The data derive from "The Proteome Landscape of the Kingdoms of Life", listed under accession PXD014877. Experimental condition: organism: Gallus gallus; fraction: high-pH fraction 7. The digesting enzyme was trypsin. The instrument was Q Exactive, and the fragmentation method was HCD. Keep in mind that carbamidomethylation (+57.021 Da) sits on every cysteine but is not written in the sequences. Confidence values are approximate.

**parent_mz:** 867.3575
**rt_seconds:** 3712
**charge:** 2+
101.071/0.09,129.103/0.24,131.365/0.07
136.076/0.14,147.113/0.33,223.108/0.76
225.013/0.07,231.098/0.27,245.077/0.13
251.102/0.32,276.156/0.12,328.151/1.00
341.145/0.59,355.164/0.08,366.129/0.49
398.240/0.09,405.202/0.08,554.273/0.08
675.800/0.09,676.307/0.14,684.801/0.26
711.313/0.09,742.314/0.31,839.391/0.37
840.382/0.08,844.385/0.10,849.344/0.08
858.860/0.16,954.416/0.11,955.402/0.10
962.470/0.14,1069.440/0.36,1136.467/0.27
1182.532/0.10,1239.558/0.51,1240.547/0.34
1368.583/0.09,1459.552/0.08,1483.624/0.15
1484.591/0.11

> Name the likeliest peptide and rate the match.
1. SYDEGLDDYRDEEK | 99%

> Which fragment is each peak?
y1-H2O (129.103), imm Y (136.076), y1 (147.113), a2 (223.108), DE internal (245.077), b2 (251.102), y2 (276.156), b3 (366.129), y3 (405.202), y11-H2O++ (675.800), y11-H2O++ 13C (676.307), y11++ (684.801), y12++ (742.314), y6 (839.391), p-NH3++ (858.860), y7 (954.416), y8 (1069.440), y9 (1182.532), y10 (1239.558), y11 (1368.583), y12 (1483.624)

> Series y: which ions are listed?
y1, y2, y3, y6, y7, y8, y9, y10, y11 and y12.

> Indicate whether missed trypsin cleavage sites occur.
Yes, 1; the enzyme did not cut after R10.